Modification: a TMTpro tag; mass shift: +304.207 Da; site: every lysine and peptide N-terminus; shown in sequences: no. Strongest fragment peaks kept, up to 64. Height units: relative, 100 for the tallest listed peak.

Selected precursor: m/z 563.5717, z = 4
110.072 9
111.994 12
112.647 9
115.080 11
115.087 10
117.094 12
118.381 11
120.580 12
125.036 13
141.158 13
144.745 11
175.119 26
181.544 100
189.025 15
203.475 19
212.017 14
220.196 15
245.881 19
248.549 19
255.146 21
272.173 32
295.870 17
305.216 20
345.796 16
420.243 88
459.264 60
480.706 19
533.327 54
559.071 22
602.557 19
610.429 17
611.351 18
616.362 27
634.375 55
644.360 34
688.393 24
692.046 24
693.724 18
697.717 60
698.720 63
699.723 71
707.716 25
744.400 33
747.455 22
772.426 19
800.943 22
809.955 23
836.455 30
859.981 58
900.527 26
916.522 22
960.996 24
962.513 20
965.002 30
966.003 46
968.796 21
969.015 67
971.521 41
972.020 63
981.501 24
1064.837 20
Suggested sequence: DITLEASRENNKPR
How sure: secure
Other possibilities: none close
Mods: only the fixed ones
Chemical formula: C83[13C]14H165N25[15N]4O31
Theoretical neutral mass: 2250.2577 Da
Mass error: -0.0 ppm
Explained intensity: 36%
From protein: Serine/threonine-protein phosphatase 2A 55 kDa regulatory subunit B alpha isoform (Ppp2r2a, Q6P1F6)
Neutral mass: 2250.258 Da
Residues whose order the peaks leave open: A6-K12
Fragment matches: y1 at 175.119, y2 at 272.173, y9(2+) at 688.393, y9(3+) at 459.264, y12(2+) at 859.981, y13(2+) at 916.522, y13(3+) at 611.351, b1 at 420.243, b2 at 533.327, b3 at 634.375, b4 at 747.455, y2-NH3 at 255.146, y8-NH3(2+) at 644.360, y10-NH3(2+) at 744.400, y11-NH3(2+) at 800.943, b3-H2O at 616.362, prec-H2O(4+) at 559.071, tag ion at 305.216

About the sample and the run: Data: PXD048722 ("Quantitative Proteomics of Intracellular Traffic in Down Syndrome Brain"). The sample material stems from Mus musculus. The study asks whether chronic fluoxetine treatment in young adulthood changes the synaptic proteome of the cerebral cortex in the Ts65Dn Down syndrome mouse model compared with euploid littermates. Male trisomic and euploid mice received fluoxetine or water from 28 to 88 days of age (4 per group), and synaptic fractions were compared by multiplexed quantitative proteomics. Recorded for this sample: strain: Ts65Dn x B6C3F1 offspring; material: cerebral cortex synaptic fraction; extract: Triton-insoluble synaptic fraction. For digestion, trypsin was used. The peptides were measured on Orbitrap Fusion.